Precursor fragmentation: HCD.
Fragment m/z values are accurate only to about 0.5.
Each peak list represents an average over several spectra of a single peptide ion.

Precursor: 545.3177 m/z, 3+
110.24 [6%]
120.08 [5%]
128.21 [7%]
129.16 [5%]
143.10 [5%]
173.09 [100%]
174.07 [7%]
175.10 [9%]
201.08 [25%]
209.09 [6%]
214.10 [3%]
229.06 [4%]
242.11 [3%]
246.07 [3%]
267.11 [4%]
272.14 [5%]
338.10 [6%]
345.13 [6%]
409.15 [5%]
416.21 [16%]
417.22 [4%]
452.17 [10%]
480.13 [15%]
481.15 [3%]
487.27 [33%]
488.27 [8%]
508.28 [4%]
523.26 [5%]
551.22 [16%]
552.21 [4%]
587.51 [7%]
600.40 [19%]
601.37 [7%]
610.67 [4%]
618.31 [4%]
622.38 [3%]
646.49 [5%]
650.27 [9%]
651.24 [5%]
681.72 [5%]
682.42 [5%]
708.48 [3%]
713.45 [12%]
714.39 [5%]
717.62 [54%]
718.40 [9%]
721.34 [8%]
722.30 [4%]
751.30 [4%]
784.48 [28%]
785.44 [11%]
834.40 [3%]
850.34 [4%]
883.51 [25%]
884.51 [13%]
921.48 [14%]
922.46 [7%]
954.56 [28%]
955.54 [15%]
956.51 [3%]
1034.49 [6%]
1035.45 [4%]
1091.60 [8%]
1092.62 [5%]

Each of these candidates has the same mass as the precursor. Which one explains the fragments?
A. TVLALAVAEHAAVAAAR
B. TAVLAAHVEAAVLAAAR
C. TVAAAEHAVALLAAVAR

Answer: C
Matching the b and y ions to the spectrum gives 5 for A, 7 for B and 23 for C.

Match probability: 99%
Explained peaks:
173.09: a2
717.62: y15++
487.27: y5
954.56: y10
784.48: y8
883.51: y9
201.08: b2
600.40: y6
416.21: y4
955.54: y10 13C
921.48: b10
884.51: y9 13C
713.45: y7
785.44: y8 13C
452.17: b10-H2O++
175.10: y1
721.34: b16-H2O++
1091.60: y11
488.27: y5 13C
922.46: b10 13C
601.37: y6 13C
1034.49: b11
345.13: y3
646.49: y13++
1092.62: y11 13C
714.39: y7 13C
272.14: b3
751.30: b8
850.34: b9
1035.45: b11 13C
417.22: y4 13C
246.07: y2